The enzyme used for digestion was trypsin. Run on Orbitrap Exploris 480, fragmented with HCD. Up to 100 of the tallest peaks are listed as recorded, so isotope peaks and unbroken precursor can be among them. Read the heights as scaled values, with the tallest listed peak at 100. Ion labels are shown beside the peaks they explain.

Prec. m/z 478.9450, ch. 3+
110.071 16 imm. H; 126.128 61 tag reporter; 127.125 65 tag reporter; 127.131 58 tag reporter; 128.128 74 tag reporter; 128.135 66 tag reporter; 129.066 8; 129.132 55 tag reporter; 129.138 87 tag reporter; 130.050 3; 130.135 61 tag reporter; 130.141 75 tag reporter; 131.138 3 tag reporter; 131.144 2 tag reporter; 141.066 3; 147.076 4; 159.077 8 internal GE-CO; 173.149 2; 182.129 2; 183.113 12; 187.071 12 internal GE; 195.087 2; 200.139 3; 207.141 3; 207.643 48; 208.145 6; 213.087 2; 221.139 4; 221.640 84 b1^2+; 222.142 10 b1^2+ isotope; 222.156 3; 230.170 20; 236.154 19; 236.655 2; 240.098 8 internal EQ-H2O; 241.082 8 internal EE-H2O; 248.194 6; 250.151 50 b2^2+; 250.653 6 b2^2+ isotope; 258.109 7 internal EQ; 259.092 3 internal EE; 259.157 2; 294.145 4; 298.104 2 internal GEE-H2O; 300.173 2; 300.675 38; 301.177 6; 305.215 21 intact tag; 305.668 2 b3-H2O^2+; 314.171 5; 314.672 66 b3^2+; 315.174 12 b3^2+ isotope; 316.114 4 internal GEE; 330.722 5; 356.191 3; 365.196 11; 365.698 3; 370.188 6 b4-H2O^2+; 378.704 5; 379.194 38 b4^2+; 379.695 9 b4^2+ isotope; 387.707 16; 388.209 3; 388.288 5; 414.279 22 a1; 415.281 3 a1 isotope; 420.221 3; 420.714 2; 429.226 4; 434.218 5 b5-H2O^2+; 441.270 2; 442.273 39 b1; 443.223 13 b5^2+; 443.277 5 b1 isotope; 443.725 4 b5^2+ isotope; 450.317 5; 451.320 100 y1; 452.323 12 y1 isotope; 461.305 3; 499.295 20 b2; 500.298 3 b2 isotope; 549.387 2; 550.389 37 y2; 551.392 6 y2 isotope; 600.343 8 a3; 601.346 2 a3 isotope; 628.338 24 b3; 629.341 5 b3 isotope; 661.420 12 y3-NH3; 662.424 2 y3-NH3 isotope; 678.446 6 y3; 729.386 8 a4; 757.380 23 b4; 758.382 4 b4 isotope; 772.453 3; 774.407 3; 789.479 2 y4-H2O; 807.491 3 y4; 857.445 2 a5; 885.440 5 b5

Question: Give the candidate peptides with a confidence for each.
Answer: (+304.21)-HGEEQVK(+304.21) (0.99)

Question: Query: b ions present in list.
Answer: b1, b2, b3, b4 and b5.